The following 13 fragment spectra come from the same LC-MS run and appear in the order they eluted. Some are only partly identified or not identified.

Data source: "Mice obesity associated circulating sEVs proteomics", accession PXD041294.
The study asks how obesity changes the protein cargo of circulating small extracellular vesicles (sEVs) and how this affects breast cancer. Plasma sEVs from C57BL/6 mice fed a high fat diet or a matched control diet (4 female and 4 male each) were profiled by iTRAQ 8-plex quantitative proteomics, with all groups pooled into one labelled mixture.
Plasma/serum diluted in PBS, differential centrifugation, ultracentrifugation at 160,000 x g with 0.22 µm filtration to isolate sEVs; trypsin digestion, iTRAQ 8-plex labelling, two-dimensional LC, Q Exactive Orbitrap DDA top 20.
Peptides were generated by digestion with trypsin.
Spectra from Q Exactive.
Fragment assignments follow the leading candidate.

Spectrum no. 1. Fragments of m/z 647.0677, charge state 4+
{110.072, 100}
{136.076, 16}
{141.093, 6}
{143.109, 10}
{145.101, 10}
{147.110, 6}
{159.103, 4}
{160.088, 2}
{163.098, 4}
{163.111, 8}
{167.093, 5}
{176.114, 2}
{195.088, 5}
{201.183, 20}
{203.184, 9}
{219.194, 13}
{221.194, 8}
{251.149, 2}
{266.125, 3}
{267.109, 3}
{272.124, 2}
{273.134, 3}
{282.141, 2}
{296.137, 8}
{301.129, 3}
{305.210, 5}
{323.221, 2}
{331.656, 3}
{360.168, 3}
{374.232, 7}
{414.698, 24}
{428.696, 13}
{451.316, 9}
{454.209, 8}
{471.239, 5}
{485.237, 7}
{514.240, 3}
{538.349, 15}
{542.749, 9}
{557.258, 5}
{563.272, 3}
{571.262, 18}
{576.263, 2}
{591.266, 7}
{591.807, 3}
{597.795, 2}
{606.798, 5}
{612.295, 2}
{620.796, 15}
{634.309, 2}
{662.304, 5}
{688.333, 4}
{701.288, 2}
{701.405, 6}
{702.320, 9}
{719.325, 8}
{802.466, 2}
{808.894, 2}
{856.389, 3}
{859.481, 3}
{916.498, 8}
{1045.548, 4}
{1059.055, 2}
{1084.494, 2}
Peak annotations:
immonium H: 110.072
immonium Y: 136.076
int(GH-CO): 167.093
int(GH): 195.088
int(HL): 251.149
int(HAG): 266.125
int(HQ[+0.9840]): 267.109
int(N[+0.9840]GV): 272.124
int(YH-CO): 273.134
b2 2+: 296.137
int(YH): 301.129
cleaved tag: 305.210
b3 2+: 331.656
b4 2+: 360.168
b5 2+: 428.696
y1: 451.316
b1: 454.209
b6 2+: 485.237
b11 3+: 514.240
y2: 538.349
b7 2+: 542.749
b12 3+: 557.258
a2: 563.272
b8 2+: 571.262
b13 3+: 576.263
b2: 591.266
y8 2+: 591.807
b9 2+: 620.796
a3: 634.309
b3: 662.304
y3: 701.405
b10 2+: 702.320
b4: 719.325
y4: 802.466
y12 2+: 808.894
b5: 856.389
y5: 859.481
y6: 916.498
y7: 1045.548
b7: 1084.494
Possible identities:
  [+304.2054]-C[+45.9877]HAGHLN[+0.9840]GVYHQ[+0.9840]GGTYSK[+304.2054] (prob. 0.90)
Observed mass: 2584.242 Da

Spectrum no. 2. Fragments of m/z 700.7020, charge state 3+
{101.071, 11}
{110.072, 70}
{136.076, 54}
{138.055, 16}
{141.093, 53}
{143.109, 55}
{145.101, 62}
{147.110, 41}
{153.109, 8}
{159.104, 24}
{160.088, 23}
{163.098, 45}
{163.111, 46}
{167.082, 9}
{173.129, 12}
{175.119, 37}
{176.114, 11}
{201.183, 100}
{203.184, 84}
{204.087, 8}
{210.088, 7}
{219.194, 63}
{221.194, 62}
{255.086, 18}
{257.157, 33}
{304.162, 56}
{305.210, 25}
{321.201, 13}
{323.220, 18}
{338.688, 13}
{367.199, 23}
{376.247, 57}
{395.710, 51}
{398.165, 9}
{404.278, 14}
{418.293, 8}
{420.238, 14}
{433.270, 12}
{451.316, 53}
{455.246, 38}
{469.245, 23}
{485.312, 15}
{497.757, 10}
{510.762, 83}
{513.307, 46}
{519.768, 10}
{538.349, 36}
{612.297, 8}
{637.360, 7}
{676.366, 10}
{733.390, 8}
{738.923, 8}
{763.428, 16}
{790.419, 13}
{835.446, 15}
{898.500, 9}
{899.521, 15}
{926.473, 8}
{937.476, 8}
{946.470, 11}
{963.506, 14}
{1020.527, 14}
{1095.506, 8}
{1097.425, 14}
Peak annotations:
immonium Q: 101.071
immonium H: 110.072
immonium Y: 136.076
b2 2+: 257.157
cleaved tag: 305.210
b3 2+: 338.688
b4 2+: 367.199
b1: 376.247
b5 2+: 395.710
y1: 451.316
b6 2+: 469.245
a2: 485.312
b7-H2O 2+: 510.762
b2: 513.307
b7 2+: 519.768
y2: 538.349
b3: 676.366
b4: 733.390
b5: 790.419
y5: 835.446
b6: 937.476
y6-NH3: 946.470
y6: 963.506
b7-H2O: 1020.527
Possible identities:
  (+304.21)-AHYGGFTVQN(-17.03)EASK(+304.21) (prob. 0.65)
  (+304.21)-AHYGGFTVQ(-17.03)NEASK(+304.21) (prob. 0.05)
Same sequence; the site is what is uncertain.
Observed mass: 2099.084 Da

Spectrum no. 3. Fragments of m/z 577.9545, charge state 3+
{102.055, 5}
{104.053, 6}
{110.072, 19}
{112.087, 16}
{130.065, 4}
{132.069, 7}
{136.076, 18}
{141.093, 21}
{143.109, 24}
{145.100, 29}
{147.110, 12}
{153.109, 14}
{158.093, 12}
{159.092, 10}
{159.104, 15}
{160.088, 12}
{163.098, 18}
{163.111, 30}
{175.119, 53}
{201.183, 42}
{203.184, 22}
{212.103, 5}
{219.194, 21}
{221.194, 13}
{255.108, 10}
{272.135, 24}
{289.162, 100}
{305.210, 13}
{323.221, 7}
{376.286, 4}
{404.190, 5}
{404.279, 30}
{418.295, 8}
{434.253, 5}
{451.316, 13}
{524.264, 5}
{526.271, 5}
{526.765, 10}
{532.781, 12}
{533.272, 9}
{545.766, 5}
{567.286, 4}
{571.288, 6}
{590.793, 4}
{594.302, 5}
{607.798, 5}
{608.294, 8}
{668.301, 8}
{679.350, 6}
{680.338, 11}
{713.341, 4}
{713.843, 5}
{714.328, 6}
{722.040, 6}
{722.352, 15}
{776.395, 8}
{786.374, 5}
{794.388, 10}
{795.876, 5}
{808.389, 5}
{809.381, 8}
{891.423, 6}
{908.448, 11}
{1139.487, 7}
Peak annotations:
immonium E: 102.055
immonium R-NH3: 112.087
immonium Y: 136.076
y1-NH3: 158.093
y1: 175.119
y2-NH3: 272.135
y2: 289.162
a1: 376.286
y3: 404.190
b1: 404.279
y8-NH3 2+: 524.264
b6 2+: 526.765
y8 2+: 532.781
b7 2+: 608.294
b3: 668.301
y5: 680.338
b9-H2O 2+: 713.341
b9-NH3 2+: 713.843
b9 2+: 722.352
y6: 809.381
y7-NH3: 891.423
y7: 908.448
Possible identities:
  [+304.2054]-VC[+45.9877]N[+0.9840]RVEYLN[+0.9840]NR (prob. 0.90)
Observed mass: 1730.842 Da

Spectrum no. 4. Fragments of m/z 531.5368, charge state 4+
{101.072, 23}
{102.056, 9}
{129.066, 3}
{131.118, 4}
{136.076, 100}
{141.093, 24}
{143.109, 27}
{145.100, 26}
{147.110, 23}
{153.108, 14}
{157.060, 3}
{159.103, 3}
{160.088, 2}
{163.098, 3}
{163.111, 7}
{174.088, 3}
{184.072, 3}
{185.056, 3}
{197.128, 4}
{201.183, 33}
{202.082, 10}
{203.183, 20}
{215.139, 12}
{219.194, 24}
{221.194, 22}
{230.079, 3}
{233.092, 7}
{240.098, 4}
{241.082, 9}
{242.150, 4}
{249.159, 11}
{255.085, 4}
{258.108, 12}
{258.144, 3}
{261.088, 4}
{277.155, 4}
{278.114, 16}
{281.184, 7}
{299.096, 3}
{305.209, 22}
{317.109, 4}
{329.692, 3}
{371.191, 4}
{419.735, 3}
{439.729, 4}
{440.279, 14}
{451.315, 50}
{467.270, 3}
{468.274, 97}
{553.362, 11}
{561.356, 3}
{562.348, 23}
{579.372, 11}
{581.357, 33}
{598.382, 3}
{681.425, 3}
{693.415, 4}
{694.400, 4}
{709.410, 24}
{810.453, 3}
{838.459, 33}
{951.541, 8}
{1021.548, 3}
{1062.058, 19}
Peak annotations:
immonium Q: 101.072
immonium E: 102.056
immonium Y: 136.076
int(SN-CO): 174.088
int(SN-H2O): 184.072
int(SN): 202.082
int(QE-H2O): 240.098
int(LQ): 242.150
int(IY-CO): 249.159
int(QE): 258.108
int(IY): 277.155
int(N(+0.98)SN-H2O): 299.096
cleaved tag: 305.209
int(N(+0.98)SN): 317.109
int(LQE): 371.191
a1: 440.279
y1: 451.315
b1: 468.274
a2: 553.362
y2-NH3: 562.348
y2: 579.372
b2: 581.357
a3: 681.425
y3: 693.415
b3: 709.410
b4: 838.459
b5: 951.541
precursor 2+: 1062.058
Possible identities:
  (+304.21)-YLQEIYN(+0.98)SNNQK(+304.21) (prob. 0.30)
  (+304.21)-YLQEIYNSNN(+0.98)QK(+304.21) (prob. 0.30)
  (+304.21)-YLQEIYNSN(+0.98)NQK(+304.21) (prob. 0.15)
  (+304.21)-YLQEIYNSNNQK(+304.21) selected as M+1 (prob. 0.15)
The 1 Da shift has two readings: isotope or deamidation.
Observed mass: 2122.118 Da

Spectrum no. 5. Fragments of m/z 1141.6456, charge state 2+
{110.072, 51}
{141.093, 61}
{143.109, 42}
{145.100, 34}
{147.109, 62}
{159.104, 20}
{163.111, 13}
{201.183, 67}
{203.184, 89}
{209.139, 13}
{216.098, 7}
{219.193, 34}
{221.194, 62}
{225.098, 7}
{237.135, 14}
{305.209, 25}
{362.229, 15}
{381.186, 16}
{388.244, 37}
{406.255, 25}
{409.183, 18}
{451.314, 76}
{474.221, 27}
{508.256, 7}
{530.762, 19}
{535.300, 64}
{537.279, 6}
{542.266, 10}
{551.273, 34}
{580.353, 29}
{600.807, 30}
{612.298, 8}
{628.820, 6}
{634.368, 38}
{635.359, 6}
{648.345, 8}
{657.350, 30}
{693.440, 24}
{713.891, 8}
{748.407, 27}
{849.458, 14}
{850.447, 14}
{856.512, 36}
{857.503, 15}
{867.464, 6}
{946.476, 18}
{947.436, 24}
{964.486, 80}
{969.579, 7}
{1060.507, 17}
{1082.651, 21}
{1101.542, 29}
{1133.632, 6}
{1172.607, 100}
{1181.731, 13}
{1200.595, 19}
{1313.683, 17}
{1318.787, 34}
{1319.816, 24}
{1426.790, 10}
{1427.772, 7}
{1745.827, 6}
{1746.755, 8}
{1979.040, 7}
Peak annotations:
immonium H: 110.072
int(HV-CO): 209.139
int(NT): 216.098
int(HV): 237.135
cleaved tag: 305.209
b1: 406.255
y1: 451.314
b2: 535.300
b7-H2O 2+: 542.266
b7 2+: 551.273
y2: 580.353
b8 2+: 600.807
b3: 634.368
b9-H2O 2+: 648.345
b9 2+: 657.350
y3: 693.440
b10 2+: 713.891
b4: 748.407
b5: 849.458
y4: 856.512
b6-H2O: 946.476
b6: 964.486
y5: 969.579
y6: 1082.651
b7: 1101.542
a8: 1172.607
y7: 1181.731
b8: 1200.595
b9: 1313.683
y8: 1318.787
b10: 1426.790
Possible identities:
  (+304.21)-TEVNTN(+0.98)HVLIYIEK(+304.21) (prob. 0.98)
Error: -0.6 ppm | Observed mass: 2281.277 Da | Order taken from the database: none

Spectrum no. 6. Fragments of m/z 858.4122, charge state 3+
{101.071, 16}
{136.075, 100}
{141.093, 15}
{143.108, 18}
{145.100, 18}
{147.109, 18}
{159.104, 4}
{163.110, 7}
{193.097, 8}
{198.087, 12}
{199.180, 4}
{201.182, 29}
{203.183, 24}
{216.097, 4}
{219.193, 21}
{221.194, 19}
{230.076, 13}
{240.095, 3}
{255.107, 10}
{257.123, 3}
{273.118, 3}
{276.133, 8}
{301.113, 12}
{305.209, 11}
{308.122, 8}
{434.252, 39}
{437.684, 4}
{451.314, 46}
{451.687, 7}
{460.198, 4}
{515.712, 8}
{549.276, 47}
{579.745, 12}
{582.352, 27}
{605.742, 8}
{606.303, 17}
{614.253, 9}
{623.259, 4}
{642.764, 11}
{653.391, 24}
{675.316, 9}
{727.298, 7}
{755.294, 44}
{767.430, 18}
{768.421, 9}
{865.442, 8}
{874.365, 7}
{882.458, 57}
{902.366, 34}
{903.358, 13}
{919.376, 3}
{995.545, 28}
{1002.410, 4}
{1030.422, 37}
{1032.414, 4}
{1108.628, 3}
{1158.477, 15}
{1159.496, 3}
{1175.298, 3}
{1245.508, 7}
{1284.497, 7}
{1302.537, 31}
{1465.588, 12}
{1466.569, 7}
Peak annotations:
immonium Q: 101.071
immonium Y: 136.075
int(QS-H2O): 198.087
int(QS): 216.097
int(N[+0.9840]N): 230.076
int(QSG-H2O): 255.107
int(QQ): 257.123
int(QSG): 273.118
int(FQ): 276.133
int(N[+0.9840]NA): 301.113
cleaved tag: 305.209
int(SGY): 308.122
b1: 434.252
y1: 451.314
b2: 549.276
y2: 582.352
b3: 606.303
y3: 653.391
a4: 727.298
b4: 755.294
y4: 767.430
y5-NH3: 865.442
a5: 874.365
y5: 882.458
b5: 902.366
y6: 995.545
b6: 1030.422
y7: 1108.628
b7: 1158.477
b8: 1245.508
b9-H2O: 1284.497
b9: 1302.537
b10: 1465.588
Possible identities:
  [+304.2054]-EN[+0.9840]GC[+45.9877]FQQSGYLLN[+0.9840]NAMK[+304.2054] (prob. 0.45)
  [+304.2054]-EN[+0.9840]GC[+45.9877]FQQSGYLLNN[+0.9840]AMK[+304.2054] (prob. 0.40)
Same sequence; the site is what is uncertain.
Observed mass: 2572.215 Da

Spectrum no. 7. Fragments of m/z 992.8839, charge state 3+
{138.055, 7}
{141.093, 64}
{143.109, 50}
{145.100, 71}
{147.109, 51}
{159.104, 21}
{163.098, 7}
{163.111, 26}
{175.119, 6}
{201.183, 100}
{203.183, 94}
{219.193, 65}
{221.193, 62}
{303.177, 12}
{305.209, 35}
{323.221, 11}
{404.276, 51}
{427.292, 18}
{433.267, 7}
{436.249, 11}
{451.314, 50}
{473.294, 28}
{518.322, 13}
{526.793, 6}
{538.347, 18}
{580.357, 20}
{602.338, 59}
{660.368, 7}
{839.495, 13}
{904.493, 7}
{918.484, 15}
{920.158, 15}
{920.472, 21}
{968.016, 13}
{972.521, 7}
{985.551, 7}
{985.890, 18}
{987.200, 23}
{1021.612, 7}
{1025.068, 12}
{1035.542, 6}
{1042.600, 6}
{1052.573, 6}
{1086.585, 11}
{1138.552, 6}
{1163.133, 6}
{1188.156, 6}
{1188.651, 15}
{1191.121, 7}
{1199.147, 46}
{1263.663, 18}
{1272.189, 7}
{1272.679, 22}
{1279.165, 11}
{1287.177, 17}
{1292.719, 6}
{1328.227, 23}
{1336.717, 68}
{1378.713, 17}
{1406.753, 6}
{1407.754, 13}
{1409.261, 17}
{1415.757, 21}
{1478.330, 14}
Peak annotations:
cleaved tag: 305.209
b1: 404.276
y1: 451.314
b2: 518.322
b6 2+: 526.793
y2: 602.338
b9 2+: 660.368
b14 2+: 918.484
b15 2+: 968.016
precursor-NH3 3+: 987.200
b6-NH3: 1035.542
y6: 1042.600
b6: 1052.573
b19 2+: 1188.156
b8-H2O: 1188.651
b20 2+: 1263.663
y20 2+: 1287.177
Possible identities:
  (+304.21)-VNTNYRPGLPFSGQVLLVDEK(+304.21) with a sodium ion in place of a proton (+21.982 Da) (unlocalised) (prob. 0.40)
Observed mass: 2975.630 Da

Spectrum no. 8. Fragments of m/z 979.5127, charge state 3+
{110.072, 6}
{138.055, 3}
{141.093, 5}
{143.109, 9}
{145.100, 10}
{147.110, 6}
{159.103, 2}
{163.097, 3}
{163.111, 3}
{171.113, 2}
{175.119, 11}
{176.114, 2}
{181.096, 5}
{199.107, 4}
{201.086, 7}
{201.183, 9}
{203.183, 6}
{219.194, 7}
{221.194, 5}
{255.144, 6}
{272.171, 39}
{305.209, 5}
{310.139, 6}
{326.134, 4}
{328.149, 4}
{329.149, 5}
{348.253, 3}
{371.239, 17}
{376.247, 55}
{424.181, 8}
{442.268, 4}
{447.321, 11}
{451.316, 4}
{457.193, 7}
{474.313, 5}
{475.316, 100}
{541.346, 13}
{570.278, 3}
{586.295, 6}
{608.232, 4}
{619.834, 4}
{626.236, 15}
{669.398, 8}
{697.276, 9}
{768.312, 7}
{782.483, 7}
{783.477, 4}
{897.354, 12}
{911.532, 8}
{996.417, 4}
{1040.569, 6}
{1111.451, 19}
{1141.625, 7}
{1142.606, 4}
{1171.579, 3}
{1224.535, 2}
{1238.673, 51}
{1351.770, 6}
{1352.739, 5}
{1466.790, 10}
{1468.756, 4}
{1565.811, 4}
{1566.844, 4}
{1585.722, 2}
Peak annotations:
int(GL): 171.113
y1: 175.119
int(PT-H2O): 181.096
int(PT): 199.107
int(AE): 201.086
y2-NH3: 255.144
y2: 272.171
cleaved tag: 305.209
int(PTE-H2O): 310.139
int(PTE): 328.149
a1: 348.253
y3: 371.239
b1: 376.247
int(PPNN(+0.98)): 424.181
a2: 447.321
int(PTEE): 457.193
b2: 475.316
y5: 541.346
int(PTEEL): 570.278
y11 2+: 619.834
int(PPNN(+0.98)SN(+0.98)): 626.236
y6: 669.398
y7: 782.483
b5: 783.477
y8: 911.532
y9: 1040.569
y10: 1141.625
b9: 1171.579
y11: 1238.673
y12: 1351.770
y13: 1466.790
precursor 2+: 1468.756
Possible identities:
  (+304.21)-AVPPNN(+0.98)SN(+0.98)AAEVDLPTEELQGLVPR (prob. 0.50)
  (+304.21)-AVPPNNSN(+0.98)AAEVDLPTEELQGLVPR selected as M+1 (prob. 0.15)
  (+304.21)-AVPPNN(+0.98)SNAAEVDLPTEELQGLVPR selected as M+1 (prob. 0.10)
  (+304.21)-AVPPN(+0.98)N(+0.98)SNAAEVDLPTEELQGLVPR (prob. 0.10)
Observed mass: 2935.516 Da

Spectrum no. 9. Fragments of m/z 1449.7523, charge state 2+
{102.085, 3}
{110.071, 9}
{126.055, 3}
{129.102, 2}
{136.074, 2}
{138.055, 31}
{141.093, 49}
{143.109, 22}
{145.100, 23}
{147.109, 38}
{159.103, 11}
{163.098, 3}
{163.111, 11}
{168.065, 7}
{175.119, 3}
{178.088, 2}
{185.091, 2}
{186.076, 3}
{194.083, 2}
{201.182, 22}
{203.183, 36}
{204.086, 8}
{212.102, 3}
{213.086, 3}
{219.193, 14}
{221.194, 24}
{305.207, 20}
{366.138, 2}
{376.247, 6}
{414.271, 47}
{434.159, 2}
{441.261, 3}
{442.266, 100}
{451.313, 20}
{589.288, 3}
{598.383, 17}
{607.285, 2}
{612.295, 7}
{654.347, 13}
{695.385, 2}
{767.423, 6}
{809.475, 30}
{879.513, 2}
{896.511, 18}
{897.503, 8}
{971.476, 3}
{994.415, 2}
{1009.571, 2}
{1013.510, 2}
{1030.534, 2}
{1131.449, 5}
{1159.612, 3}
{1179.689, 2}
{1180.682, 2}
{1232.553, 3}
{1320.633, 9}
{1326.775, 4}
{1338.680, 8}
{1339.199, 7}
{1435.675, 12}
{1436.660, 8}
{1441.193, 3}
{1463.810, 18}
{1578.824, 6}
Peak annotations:
immonium H: 110.071
int(SP): 185.091
int(PN): 212.102
int(PD): 213.086
cleaved tag: 305.207
a1: 414.271
b1: 442.266
y1: 451.313
y2: 598.383
b3: 654.347
y3-NH3: 695.385
b4: 767.423
y4: 809.475
y5: 896.511
y6: 1009.571
y8: 1179.689
b9: 1320.633
y9: 1326.775
b10: 1435.675
y10: 1463.810
y11: 1578.824
Possible identities:
  (+304.21)-HPDLSGFFDN(+0.98)HFGLISPNFK(+304.21) (prob. 0.90)
Error: -2.1 ppm | Observed mass: 2897.490 Da | Order taken from the database: P2-D3, S5-D9, G13-L14, P17-N18

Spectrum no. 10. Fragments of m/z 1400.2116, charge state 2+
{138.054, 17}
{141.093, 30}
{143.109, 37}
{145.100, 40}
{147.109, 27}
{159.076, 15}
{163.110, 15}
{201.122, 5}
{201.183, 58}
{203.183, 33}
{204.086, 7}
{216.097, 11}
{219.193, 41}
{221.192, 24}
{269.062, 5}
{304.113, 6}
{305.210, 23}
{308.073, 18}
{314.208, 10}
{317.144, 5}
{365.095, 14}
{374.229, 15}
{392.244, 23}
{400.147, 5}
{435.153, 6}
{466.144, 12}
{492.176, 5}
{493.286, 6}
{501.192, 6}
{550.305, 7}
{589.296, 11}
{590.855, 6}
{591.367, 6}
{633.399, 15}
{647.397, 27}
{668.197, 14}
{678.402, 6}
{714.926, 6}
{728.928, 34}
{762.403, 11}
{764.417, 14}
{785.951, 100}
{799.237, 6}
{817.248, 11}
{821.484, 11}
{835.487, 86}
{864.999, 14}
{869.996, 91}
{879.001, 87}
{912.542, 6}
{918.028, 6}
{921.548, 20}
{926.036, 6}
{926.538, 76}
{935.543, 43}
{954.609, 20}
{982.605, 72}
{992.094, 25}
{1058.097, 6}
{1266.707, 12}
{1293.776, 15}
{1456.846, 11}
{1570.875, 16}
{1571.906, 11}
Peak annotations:
int(TG): 159.076
int(SL): 201.122
int(TGG): 216.097
y2: 269.062
int(SDT): 304.113
cleaved tag: 305.210
y3-H2O: 308.073
int(SLI): 314.208
int(TGGT): 317.144
y4-H2O: 365.095
b1: 392.244
int(MSDT): 435.153
y5-H2O: 466.144
b2: 493.286
b3: 550.305
int(PTLYN): 589.296
y7-H2O: 668.197
y8-H2O: 799.237
y8: 817.248
b10 2+: 835.487
b11-H2O 2+: 869.996
b11 2+: 879.001
b12-H2O 2+: 926.538
b12 2+: 935.543
a4: 954.609
b4: 982.605
b13 2+: 992.094
b7: 1293.776
b8: 1456.846
b9: 1570.875
Possible identities:
  [+304.2054]-STGK[+304.2054]PTLYNVSLIMSDTGGTC[+45.9877] (prob. 0.90)
Observed mass: 2798.409 Da

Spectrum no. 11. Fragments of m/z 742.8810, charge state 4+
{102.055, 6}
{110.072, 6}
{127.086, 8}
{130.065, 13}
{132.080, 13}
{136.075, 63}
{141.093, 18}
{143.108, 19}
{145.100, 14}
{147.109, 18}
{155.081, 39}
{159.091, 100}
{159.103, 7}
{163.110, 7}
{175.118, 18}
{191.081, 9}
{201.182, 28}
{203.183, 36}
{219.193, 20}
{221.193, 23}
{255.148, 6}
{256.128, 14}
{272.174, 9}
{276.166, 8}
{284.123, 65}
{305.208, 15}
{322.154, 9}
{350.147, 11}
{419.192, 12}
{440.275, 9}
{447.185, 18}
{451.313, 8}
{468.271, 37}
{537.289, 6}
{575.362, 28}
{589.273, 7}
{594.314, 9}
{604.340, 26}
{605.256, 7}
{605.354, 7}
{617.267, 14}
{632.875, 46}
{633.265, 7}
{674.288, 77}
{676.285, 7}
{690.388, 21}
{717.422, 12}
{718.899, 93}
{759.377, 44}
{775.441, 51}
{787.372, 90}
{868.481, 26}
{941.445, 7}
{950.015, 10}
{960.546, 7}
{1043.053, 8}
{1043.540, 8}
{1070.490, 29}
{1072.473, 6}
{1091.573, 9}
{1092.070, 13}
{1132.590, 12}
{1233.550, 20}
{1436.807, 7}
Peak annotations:
immonium E: 102.055
int(PG-CO): 127.086
immonium Y: 136.075
int(PG): 155.081
immonium W: 159.091
y1: 175.118
y2: 276.166
int(PGE): 284.123
cleaved tag: 305.208
int(YW-CO): 322.154
int(YW): 350.147
a1: 440.275
int(PGEY): 447.185
b1: 468.271
y7 2+: 575.362
a2: 589.273
y5: 604.340
b2: 617.267
y8 2+: 632.875
int(PGEYW): 633.265
b3: 674.288
y9 2+: 690.388
y6: 717.422
y10 2+: 718.899
a4: 759.377
y11 2+: 775.441
b4: 787.372
y12 2+: 868.481
b6: 941.445
y13 2+: 950.015
y15 2+: 1043.053
b7: 1070.490
y16 2+: 1091.573
y16 2+ M+1: 1092.070
b8: 1233.550
y10: 1436.807
Possible identities:
  [+304.2054]-YC[+45.9877]GLPGEYWLGN[+0.9840]DK[+304.2054]ISQLTR (prob. 0.90)
Observed mass: 2967.495 Da

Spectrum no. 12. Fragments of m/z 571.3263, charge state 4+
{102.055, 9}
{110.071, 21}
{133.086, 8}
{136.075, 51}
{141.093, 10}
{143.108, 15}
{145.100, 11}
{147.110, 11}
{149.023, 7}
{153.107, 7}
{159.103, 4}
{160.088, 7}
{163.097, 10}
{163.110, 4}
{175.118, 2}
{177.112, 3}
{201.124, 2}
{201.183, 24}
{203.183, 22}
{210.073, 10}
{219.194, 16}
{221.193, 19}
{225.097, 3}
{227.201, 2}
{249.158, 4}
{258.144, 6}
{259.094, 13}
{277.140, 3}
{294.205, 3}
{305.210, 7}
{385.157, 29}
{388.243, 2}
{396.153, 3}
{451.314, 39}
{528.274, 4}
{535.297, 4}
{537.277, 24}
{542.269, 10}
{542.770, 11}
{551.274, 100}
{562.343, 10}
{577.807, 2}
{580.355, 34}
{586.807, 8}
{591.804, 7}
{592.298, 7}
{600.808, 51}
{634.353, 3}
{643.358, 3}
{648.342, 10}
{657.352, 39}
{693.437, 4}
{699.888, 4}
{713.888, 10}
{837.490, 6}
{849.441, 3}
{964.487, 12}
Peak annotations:
immonium E: 102.055
immonium H: 110.071
immonium Y: 136.075
cleaved tag: 305.210
y1: 451.314
b2: 535.297
b7-H2O 2+: 542.269
b7-H2O 2+ M+1: 542.770
b7 2+: 551.274
y2-H2O: 562.343
y2: 580.355
b8-H2O 2+: 591.804
b8-NH3 2+: 592.298
b8 2+: 600.808
b9-H2O 2+: 648.342
b9 2+: 657.352
y3: 693.437
b10 2+: 713.888
b6: 964.487
Possible identities:
  (+304.21)-TEVNTN(+0.98)HVLIYIEK(+304.21) (prob. 0.65)
  (+304.21)-TEVN(+0.98)TNHVLIYIEK(+304.21) (prob. 0.30)
Same sequence; the site is what is uncertain.
Observed mass: 2281.276 Da

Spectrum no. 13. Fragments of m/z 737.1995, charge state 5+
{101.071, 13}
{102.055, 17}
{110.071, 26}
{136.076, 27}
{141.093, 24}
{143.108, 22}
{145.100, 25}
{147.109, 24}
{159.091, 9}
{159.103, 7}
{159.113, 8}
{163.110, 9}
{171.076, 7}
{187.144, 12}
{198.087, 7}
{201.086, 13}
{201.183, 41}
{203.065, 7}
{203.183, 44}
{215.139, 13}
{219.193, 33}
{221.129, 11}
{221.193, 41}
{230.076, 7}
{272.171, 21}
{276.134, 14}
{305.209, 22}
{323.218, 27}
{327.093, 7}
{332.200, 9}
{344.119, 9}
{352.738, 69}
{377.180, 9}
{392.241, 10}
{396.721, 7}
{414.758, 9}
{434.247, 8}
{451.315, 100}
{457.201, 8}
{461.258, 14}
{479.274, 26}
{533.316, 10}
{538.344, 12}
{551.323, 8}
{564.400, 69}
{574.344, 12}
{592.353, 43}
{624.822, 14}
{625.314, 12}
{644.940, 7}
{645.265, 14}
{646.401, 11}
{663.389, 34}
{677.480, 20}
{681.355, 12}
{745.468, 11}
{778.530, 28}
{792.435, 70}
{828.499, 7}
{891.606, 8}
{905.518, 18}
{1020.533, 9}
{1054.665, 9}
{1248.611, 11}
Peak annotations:
immonium Q: 101.071
immonium E: 102.055
immonium Y: 136.076
cleaved tag: 305.209
int(N(+0.98)NN): 344.119
int(TFQ): 377.180
b1: 392.241
y1: 451.315
int(LN(+0.98)NN): 457.201
b2-H2O: 461.258
b2: 479.274
y2: 564.400
b3-H2O: 574.344
b3: 592.353
b4: 663.389
y3: 677.480
y4: 778.530
b5: 792.435
y5: 891.606
b6: 905.518
b7: 1020.533
y6: 1054.665
b9: 1248.611
Possible identities:
  (+304.21)-SSIAELN(+0.98)NNIQSVSDTSSVTFQYLTLLK(+304.21) (prob. 0.65)
  (+304.21)-SSIAELNNN(+0.98)IQSVSDTSSVTFQYLTLLK(+304.21) (prob. 0.10)
  (+304.21)-SSIAELNN(+0.98)NIQSVSDTSSVTFQYLTLLK(+304.21) (prob. 0.10)
Observed mass: 3680.961 Da